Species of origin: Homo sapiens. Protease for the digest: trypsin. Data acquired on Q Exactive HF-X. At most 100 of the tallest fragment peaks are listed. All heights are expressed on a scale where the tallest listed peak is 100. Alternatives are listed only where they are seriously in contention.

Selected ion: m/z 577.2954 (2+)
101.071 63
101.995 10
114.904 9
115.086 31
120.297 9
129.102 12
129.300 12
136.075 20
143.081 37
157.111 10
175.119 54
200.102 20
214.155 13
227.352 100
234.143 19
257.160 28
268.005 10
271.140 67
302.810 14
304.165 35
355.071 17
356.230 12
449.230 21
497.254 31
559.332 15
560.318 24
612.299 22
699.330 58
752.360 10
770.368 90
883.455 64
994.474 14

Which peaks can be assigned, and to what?
y2 (234.143) | y4 (449.230) | y5 (612.299) | y6 (699.330) | y7 (770.368) | y8 (883.455) | b2 (143.081) | b3 (271.140) | y1-H2O (129.102) | y7-H2O (752.360) | y9-NH3 (994.474) | y9-H2O²⁺ (497.254) | a2 (115.086) | internal-AQ (200.102) | immonium Q (101.071) | immonium Y (136.075)

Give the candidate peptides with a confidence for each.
{"AAQLASYSQSK": "99%"}

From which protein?
Mitochondrial 2-oxoglutarate/malate carrier protein (SLC25A11, Q02978), residues 196 to 206.

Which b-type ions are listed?
b2 and b3.